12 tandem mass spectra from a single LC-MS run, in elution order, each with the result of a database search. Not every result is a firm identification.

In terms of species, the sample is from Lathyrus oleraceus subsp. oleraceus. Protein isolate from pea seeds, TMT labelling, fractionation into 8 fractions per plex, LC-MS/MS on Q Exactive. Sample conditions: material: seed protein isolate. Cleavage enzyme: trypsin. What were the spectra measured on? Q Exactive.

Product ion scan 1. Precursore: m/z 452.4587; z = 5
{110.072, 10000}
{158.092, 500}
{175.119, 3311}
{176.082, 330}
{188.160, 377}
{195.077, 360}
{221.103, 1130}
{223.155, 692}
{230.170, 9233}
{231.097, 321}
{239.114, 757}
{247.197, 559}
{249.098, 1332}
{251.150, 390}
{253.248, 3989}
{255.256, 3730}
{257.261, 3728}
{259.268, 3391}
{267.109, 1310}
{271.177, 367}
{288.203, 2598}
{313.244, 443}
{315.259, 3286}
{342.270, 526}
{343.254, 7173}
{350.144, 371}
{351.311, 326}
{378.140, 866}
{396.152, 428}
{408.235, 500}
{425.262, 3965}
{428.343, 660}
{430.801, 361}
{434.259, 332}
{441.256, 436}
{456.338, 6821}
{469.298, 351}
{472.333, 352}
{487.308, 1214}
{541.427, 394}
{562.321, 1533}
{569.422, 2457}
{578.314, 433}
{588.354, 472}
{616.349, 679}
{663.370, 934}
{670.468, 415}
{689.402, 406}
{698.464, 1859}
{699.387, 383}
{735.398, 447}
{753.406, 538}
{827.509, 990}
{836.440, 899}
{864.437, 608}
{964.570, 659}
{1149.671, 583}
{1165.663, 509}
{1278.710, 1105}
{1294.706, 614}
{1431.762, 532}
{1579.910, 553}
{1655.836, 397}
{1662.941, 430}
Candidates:
  (tmt)-ILLEEHEK(tmt)ET(-h2o)QHRR | 70%
  (tmt)-ILLEEHEK(tmt)E(-h2o)TQHRR | 10%
  other | 20%
Same sequence; the site is what is uncertain.
Peaks accounted for, assuming the first: [(110.072, "imm. H"), (158.092, "y1-NH3"), (175.119, "y1"), (230.170, "cleaved tag"), (239.114, "internal EH-CO"), (249.098, "internal EH-H2O"), (267.109, "internal EH"), (315.259, "a1"), (343.254, "b1"), (378.140, "internal EEH-H2O"), (396.152, "internal EEH"), (428.343, "a2"), (456.338, "b2"), (469.298, "internal EK(tmt)-H2O"), (487.308, "internal EK(tmt)"), (541.427, "a3"), (569.422, "b3"), (616.349, "internal EK(tmt)E"), (670.468, "a4"), (698.464, "b4"), (699.387, "internal EK(tmt)ET(-h2o)"), (753.406, "internal EHEK(tmt)"), (827.509, "b5"), (964.570, "b6"), (1294.706, "y8"), (1431.762, "y9"), (1579.910, "b9"), (1662.941, "b10")]

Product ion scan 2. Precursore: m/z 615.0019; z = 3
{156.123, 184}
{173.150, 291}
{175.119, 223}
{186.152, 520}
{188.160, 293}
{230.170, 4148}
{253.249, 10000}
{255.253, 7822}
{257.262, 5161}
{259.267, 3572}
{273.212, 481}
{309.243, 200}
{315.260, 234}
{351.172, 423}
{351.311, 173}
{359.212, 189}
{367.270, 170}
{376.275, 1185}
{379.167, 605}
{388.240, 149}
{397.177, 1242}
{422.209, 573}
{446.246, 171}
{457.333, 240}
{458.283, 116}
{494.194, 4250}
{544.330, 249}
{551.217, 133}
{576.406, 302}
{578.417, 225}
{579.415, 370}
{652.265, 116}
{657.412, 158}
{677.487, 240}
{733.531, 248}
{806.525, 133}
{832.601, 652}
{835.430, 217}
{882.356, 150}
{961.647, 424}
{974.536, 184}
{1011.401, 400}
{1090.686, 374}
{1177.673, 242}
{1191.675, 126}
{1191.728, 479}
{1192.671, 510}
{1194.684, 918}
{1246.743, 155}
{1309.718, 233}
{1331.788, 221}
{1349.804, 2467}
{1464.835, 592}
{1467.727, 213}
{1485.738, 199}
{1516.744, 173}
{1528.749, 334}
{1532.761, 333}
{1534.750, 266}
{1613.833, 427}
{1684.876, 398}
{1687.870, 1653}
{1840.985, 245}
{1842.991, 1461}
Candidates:
  [+229.1629]-C[+45.9877]N[+0.9840]GTTEEVK[+229.1629]K[+229.1629] | 90%
Peaks accounted for: [(230.170, "cleaved tag"), (351.172, "a1"), (367.270, "y2++"), (376.275, "y1"), (379.167, "b1"), (494.194, "b2"), (551.217, "b3"), (652.265, "b4"), (733.531, "y2"), (832.601, "y3"), (882.356, "b6"), (961.647, "y4"), (1011.401, "b7"), (1090.686, "y5"), (1191.728, "y6"), (1331.788, "y8-H2O"), (1349.804, "y8"), (1464.835, "y9"), (1467.727, "b9"), (1842.991, "prec")]

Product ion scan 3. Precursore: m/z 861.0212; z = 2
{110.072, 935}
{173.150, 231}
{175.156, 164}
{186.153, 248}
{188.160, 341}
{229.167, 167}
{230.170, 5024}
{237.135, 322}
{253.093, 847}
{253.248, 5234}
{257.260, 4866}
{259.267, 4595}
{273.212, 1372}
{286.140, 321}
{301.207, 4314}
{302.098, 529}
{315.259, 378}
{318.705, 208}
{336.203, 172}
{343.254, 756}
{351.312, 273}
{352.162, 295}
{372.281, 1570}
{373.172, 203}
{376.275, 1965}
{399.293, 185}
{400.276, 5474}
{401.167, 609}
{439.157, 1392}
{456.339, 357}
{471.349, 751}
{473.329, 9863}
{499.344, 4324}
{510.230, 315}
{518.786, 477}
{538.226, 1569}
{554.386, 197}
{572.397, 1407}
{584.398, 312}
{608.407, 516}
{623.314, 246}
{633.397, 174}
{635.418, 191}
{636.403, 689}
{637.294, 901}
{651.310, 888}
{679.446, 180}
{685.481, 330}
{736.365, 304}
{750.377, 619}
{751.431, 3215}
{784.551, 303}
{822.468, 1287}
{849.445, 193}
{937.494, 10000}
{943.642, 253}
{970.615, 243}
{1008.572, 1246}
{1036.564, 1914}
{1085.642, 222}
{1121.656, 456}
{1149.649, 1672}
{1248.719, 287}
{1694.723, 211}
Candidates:
  (tmt)-AVVHDADVIVPK(tmt) | 75%
  other | 25%
Peaks accounted for: [(110.072, "imm. H"), (230.170, "cleaved tag"), (237.135, "internal VH"), (253.093, "internal HD"), (273.212, "a1"), (286.140, "internal ADV"), (301.207, "b1"), (302.098, "internal DAD"), (336.203, "internal VVH"), (352.162, "internal VHD"), (372.281, "a2"), (376.275, "y1"), (400.276, "b2"), (401.167, "internal DADV"), (439.157, "internal HDAD"), (471.349, "a3"), (473.329, "y2"), (499.344, "b3"), (518.786, "b8++"), (554.386, "y3-H2O"), (572.397, "y3"), (608.407, "a4"), (636.403, "b4"), (685.481, "y4"), (751.431, "b5"), (784.551, "y5"), (822.468, "b6"), (937.494, "b7"), (970.615, "y7"), (1008.572, "a8"), (1036.564, "b8"), (1085.642, "y8"), (1121.656, "a9"), (1149.649, "b9"), (1248.719, "b10")]

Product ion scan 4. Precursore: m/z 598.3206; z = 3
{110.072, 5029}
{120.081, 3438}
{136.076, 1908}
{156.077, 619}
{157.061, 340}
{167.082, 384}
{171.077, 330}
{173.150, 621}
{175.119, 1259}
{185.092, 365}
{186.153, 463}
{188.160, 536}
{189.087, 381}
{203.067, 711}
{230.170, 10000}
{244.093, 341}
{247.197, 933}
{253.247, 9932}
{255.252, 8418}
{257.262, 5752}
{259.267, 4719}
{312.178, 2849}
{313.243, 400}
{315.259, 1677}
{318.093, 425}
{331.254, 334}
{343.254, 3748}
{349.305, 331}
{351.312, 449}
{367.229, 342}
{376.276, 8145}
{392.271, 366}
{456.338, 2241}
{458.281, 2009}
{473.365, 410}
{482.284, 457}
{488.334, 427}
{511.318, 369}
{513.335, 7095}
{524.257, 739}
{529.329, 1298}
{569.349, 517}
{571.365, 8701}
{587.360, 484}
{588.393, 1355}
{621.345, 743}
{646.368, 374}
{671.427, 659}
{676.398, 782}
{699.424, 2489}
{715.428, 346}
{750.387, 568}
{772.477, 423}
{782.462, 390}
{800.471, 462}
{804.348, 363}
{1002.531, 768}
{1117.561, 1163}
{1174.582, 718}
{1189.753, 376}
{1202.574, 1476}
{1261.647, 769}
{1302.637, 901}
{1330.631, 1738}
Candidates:
  (tmt)-LLDQTSDDFH(ox)K(tmt) | 75%
  other | 25%
Peaks accounted for: [(110.072, "imm. H"), (120.081, "imm. F"), (230.170, "cleaved tag"), (315.259, "a1"), (318.093, "internal SDD"), (343.254, "b1"), (376.276, "y1"), (456.338, "b2"), (511.318, "y2-H2O"), (529.329, "y2"), (571.365, "b3"), (671.427, "a4"), (676.398, "y3"), (699.424, "b4"), (772.477, "a5"), (782.462, "b5-H2O"), (800.471, "b5"), (1002.531, "b7"), (1117.561, "b8")]

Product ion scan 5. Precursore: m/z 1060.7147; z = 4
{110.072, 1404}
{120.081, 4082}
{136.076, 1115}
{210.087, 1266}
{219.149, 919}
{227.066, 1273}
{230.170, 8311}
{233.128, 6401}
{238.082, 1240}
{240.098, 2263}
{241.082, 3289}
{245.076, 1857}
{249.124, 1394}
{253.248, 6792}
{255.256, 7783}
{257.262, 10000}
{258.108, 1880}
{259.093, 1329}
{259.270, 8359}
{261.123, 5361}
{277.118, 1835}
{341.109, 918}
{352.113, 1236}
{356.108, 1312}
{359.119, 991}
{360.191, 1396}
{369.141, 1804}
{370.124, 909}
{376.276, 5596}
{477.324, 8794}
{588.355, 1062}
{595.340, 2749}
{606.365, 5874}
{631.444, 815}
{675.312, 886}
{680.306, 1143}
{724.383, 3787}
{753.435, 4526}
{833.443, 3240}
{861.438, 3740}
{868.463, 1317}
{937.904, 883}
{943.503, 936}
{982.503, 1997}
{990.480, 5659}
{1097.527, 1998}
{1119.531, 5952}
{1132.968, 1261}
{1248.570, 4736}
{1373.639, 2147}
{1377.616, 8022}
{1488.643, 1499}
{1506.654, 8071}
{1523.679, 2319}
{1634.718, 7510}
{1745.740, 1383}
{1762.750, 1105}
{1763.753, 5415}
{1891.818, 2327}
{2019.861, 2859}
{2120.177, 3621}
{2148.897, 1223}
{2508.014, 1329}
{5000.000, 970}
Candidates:
  (tmt)-HK(succ)EHEEEEEQEQEEDENPYVFEDNDFETK(tmt) | 90%
Peaks accounted for: [(110.072, "imm. H"), (120.081, "imm. F"), (136.076, "imm. Y"), (227.066, "internal ED-H2O"), (230.170, "cleaved tag"), (233.128, "internal PY-CO"), (240.098, "internal EQ-H2O"), (241.082, "internal EE-H2O"), (245.076, "internal ED"), (249.124, "internal FE-CO"), (258.108, "internal EQ"), (259.093, "internal EE"), (261.123, "internal PY"), (277.118, "internal FE"), (341.109, "internal DEN-H2O"), (359.119, "internal DEN"), (360.191, "internal PYV"), (376.276, "y1"), (477.324, "y2"), (588.355, "y3-H2O"), (595.340, "b2"), (606.365, "y3"), (680.306, "b8-H2O++"), (724.383, "b3"), (753.435, "y4"), (833.443, "a4"), (861.438, "b4"), (868.463, "y5"), (937.904, "b12-NH3++"), (982.503, "y6"), (990.480, "b5"), (1097.527, "y7"), (1119.531, "b6"), (1132.968, "b15++"), (1248.570, "b7"), (1373.639, "y9"), (1377.616, "b8"), (1488.643, "b9-H2O"), (1506.654, "b9"), (1634.718, "b10"), (1745.740, "b11-H2O"), (1763.753, "b11"), (1891.818, "b12"), (2508.014, "b17")]

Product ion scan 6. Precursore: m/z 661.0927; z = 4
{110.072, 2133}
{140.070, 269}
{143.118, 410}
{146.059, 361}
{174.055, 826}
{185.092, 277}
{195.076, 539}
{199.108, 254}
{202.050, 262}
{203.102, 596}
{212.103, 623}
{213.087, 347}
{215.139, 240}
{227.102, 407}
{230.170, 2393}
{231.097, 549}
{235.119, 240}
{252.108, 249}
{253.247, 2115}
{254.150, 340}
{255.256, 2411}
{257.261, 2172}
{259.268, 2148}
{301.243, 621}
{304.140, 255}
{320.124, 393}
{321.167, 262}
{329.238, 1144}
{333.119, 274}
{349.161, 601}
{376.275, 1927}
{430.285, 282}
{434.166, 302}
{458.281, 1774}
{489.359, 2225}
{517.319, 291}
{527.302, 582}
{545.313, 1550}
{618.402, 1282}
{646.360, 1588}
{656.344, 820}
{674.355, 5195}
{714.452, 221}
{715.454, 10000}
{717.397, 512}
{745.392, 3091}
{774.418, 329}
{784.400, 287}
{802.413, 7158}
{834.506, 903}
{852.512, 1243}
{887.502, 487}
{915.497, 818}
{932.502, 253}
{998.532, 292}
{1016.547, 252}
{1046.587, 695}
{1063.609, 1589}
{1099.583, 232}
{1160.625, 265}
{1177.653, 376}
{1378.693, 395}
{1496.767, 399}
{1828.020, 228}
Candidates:
  (tmt)-VESEAGLTETW(diox)NPNHPELK(tmt) | 90%
Peaks accounted for: [(110.072, "imm. H"), (199.108, "internal PE-CO"), (203.102, "internal TE-CO"), (212.103, "internal NP"), (213.087, "internal TE-H2O"), (215.139, "internal LT"), (227.102, "internal PE"), (230.170, "cleaved tag"), (231.097, "internal TE"), (235.119, "internal HP"), (252.108, "internal NH"), (301.243, "a1"), (320.124, "internal TW(diox)"), (329.238, "b1"), (333.119, "internal W(diox)N"), (349.161, "internal PNH"), (376.275, "y1"), (430.285, "a2"), (434.166, "internal TW(diox)N"), (458.281, "b2"), (489.359, "y2"), (517.319, "a3"), (527.302, "b3-H2O"), (545.313, "b3"), (618.402, "y3"), (646.360, "a4"), (656.344, "b4-H2O"), (674.355, "b4"), (715.454, "y4"), (717.397, "a5"), (745.392, "b5"), (774.418, "a6"), (784.400, "b6-H2O"), (802.413, "b6"), (834.506, "y5-H2O"), (852.512, "y5"), (887.502, "a7"), (915.497, "b7"), (998.532, "b8-H2O"), (1016.547, "b8"), (1046.587, "y7-NH3"), (1063.609, "y7"), (1160.625, "y8-NH3"), (1177.653, "y8"), (1378.693, "y9-NH3"), (1496.767, "y10")]

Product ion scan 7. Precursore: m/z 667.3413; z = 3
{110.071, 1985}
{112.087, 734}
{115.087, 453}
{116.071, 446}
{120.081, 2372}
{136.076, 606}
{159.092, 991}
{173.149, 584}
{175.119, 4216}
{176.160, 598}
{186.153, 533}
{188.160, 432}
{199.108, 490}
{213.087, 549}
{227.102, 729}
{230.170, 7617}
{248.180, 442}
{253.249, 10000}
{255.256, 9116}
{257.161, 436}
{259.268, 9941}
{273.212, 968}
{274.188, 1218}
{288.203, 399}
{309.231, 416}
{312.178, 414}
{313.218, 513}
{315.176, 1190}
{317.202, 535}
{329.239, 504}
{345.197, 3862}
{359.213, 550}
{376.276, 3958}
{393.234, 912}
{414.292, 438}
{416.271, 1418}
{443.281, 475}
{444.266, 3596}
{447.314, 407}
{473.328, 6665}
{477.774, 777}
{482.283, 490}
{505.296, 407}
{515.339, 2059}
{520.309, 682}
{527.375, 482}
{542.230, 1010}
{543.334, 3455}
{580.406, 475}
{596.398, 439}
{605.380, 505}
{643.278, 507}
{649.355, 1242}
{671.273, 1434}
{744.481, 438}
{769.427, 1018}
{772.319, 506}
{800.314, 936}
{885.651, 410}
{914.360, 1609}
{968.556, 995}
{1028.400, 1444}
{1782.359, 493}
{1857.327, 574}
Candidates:
  [+229.1629]-YC[+45.9877]EENNVQSALPK[+229.1629] at M+1 | 90%
Peaks accounted for: [(136.076, "imm. Y"), (230.170, "cleaved tag"), (376.276, "y1"), (393.234, "b1"), (473.328, "y2"), (542.230, "b2"), (543.334, "y8++"), (643.278, "a3"), (671.273, "b3"), (744.481, "y5"), (772.319, "a4"), (800.314, "b4"), (914.360, "b5"), (1028.400, "b6")]

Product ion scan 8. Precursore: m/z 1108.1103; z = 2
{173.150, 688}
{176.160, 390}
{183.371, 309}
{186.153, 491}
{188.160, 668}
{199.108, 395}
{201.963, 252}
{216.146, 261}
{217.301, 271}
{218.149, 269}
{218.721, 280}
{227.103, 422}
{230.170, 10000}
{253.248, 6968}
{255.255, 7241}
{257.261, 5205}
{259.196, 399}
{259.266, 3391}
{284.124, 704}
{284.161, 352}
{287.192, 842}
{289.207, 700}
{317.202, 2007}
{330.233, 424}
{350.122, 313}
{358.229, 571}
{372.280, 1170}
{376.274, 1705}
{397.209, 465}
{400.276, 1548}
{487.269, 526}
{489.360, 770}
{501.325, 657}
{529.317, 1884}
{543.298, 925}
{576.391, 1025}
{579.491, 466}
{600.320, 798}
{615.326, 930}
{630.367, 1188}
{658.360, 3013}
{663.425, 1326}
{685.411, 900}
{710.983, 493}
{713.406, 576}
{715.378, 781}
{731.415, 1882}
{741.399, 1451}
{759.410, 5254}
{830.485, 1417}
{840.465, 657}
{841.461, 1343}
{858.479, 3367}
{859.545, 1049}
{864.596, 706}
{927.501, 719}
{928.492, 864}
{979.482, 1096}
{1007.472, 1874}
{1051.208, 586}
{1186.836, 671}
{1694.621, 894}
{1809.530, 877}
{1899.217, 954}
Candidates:
  (tmt)-SPEGLQSPESNPVSSLK(tmt) at M+1 | 90%
Peaks accounted for: [(230.170, "cleaved tag"), (289.207, "a1"), (317.202, "b1"), (376.274, "y1"), (489.360, "y2"), (543.298, "b3"), (576.391, "y3"), (600.320, "b4"), (663.425, "y4"), (685.411, "a5"), (713.406, "b5"), (841.461, "b6"), (859.545, "y6"), (928.492, "b7")]

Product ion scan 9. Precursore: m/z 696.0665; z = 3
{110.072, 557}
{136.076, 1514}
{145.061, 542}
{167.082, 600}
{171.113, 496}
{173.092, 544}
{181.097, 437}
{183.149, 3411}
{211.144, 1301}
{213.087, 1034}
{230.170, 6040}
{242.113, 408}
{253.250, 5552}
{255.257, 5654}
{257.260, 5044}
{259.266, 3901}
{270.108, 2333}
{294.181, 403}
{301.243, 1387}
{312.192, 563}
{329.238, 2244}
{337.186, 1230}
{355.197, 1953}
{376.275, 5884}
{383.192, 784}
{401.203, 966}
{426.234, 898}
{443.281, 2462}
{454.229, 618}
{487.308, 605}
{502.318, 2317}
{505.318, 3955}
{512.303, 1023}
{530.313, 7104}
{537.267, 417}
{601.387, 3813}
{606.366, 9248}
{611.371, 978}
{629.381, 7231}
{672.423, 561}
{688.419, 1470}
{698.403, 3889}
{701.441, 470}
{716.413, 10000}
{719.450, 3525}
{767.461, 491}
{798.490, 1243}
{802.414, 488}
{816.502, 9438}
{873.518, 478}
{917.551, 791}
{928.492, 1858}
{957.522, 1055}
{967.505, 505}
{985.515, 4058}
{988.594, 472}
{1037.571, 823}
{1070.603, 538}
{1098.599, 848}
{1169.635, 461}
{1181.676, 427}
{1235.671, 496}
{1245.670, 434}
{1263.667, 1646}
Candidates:
  (tmt)-VNSVSPN(deam)GLATPLTEK(tmt) | 98%
Peaks accounted for: [(171.113, "internal GL"), (173.092, "internal AT"), (183.149, "internal PL-CO"), (211.144, "internal PL"), (213.087, "internal PN(deam)"), (230.170, "cleaved tag"), (270.108, "internal PN(deam)G"), (294.181, "internal TPL-H2O"), (301.243, "a1"), (312.192, "internal TPL"), (329.238, "b1"), (376.275, "y1"), (383.192, "internal PN(deam)GL"), (443.281, "b2"), (454.229, "internal PN(deam)GLA"), (487.308, "y2-H2O"), (502.318, "a3"), (505.318, "y2"), (512.303, "b3-H2O"), (530.313, "b3"), (601.387, "a4"), (606.366, "y3"), (611.371, "b4-H2O"), (629.381, "b4"), (688.419, "a5"), (698.403, "b5-H2O"), (701.441, "y4-H2O"), (716.413, "b5"), (719.450, "y4"), (798.490, "y5-H2O"), (816.502, "y5"), (917.551, "y6"), (928.492, "b7"), (957.522, "a8"), (967.505, "b8-H2O"), (985.515, "b8"), (988.594, "y7"), (1070.603, "a9"), (1098.599, "b9"), (1169.635, "b10")]

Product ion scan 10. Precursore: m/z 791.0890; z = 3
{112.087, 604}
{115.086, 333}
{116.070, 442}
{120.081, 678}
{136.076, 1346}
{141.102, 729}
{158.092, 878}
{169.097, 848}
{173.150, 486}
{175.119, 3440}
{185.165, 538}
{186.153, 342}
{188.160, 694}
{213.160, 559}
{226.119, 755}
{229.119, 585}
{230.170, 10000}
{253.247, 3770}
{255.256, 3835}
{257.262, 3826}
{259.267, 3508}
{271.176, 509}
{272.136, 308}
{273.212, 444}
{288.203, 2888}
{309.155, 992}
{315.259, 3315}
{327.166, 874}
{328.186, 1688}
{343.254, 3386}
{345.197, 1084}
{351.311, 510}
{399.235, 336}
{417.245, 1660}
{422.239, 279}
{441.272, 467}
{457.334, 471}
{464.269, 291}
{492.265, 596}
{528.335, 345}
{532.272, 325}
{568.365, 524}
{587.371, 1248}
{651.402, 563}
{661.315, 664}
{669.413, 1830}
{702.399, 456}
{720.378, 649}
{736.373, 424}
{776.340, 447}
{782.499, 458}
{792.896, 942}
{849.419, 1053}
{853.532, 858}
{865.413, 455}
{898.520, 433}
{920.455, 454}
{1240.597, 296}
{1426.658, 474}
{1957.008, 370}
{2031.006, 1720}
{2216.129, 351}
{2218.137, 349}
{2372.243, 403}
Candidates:
  (tmt)-LPAGTIAYLVN(-nh3)RDDNEELR | 20%
  (tmt)-LPAGTIAYLVNRDDN(-nh3)EELR | 20%
  other | 60%
Same sequence; the site is what is uncertain.
Peaks accounted for, assuming the first: [(112.087, "imm. R-NH3"), (136.076, "imm. Y"), (158.092, "y1-NH3"), (175.119, "y1"), (226.119, "internal PAG"), (230.170, "cleaved tag"), (271.176, "y2-NH3"), (288.203, "y2"), (315.259, "a1"), (327.166, "internal PAGT"), (343.254, "b1"), (399.235, "y3-H2O"), (417.245, "y3"), (568.365, "b4"), (651.402, "b5-H2O"), (669.413, "b5"), (782.499, "b6"), (853.532, "b7")]

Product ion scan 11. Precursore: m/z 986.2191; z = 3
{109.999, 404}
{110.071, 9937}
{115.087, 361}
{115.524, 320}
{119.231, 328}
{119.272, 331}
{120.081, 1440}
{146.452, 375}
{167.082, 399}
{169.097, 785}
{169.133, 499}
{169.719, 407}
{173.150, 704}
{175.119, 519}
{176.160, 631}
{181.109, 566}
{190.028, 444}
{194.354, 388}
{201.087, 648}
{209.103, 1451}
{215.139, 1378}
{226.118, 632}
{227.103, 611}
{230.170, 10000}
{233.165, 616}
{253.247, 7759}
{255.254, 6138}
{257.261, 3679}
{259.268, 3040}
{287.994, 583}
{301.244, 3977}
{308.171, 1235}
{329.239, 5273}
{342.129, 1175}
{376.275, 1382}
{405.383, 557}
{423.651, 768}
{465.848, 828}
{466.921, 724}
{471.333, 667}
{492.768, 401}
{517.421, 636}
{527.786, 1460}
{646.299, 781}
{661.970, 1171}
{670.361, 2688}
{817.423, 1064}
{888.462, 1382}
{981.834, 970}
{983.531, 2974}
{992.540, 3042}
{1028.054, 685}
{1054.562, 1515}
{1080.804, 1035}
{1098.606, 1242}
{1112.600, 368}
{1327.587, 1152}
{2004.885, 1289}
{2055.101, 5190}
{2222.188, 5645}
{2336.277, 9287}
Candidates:
  (tmt)-VPEDLAEAITDNK(tmt)EAPAIVHAVPV | 80%
  other | 20%
Peaks accounted for: [(110.071, "imm. H"), (215.139, "y2"), (230.170, "cleaved tag"), (301.244, "a1"), (308.171, "internal VHA"), (329.239, "b1"), (342.129, "internal PED"), (670.361, "b4"), (983.531, "b7"), (992.540, "b14++"), (1028.054, "b15++"), (1054.562, "b8"), (2055.101, "b15"), (2336.277, "b18")]

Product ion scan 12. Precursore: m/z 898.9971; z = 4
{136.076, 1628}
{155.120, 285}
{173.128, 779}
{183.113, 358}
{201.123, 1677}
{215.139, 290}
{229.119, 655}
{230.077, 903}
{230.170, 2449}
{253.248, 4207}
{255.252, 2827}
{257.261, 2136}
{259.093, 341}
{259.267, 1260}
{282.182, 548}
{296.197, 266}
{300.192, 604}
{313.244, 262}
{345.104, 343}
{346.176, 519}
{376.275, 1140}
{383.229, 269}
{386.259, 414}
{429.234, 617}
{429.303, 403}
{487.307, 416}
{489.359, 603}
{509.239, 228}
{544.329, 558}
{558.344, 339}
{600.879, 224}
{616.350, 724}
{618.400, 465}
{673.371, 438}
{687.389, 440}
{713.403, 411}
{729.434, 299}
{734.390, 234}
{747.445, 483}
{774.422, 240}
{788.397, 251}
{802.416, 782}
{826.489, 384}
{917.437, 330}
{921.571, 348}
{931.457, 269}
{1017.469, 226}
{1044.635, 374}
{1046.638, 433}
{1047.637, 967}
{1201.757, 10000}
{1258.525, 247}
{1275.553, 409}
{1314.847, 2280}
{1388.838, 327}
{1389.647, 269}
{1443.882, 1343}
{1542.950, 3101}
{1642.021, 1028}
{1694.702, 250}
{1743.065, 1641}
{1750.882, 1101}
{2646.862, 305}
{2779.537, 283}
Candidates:
  NDDEDAK(tmt)EELYSLVTVVEIPK(tmt)EELK(tmt) | 99%
Peaks accounted for: [(136.076, "imm. Y"), (173.128, "internal SL-CO"), (183.113, "internal SL-H2O"), (201.123, "internal SL"), (229.119, "internal VE"), (230.077, "b2"), (230.170, "cleaved tag"), (259.093, "internal EE"), (282.182, "internal SLV-H2O"), (300.192, "internal SLV"), (345.104, "b3"), (376.275, "y1"), (429.234, "internal TVVE"), (429.303, "internal AK(tmt)"), (487.307, "internal K(tmt)E"), (489.359, "y2"), (509.239, "b7++"), (544.329, "internal DAK(tmt)"), (558.344, "internal AK(tmt)E"), (616.350, "internal K(tmt)EE"), (618.400, "y3"), (673.371, "internal EDAK(tmt)"), (687.389, "internal AK(tmt)EE"), (713.403, "internal PK(tmt)EE"), (729.434, "y4-H2O"), (747.445, "y4"), (826.489, "internal PK(tmt)EEL"), (917.437, "b14-NH3++"), (921.571, "y12++"), (1017.469, "b7"), (1201.757, "y6"), (1258.525, "b9-NH3"), (1275.553, "b9"), (1314.847, "y7"), (1443.882, "y8"), (1542.950, "y9"), (1642.021, "y10"), (1743.065, "y11")]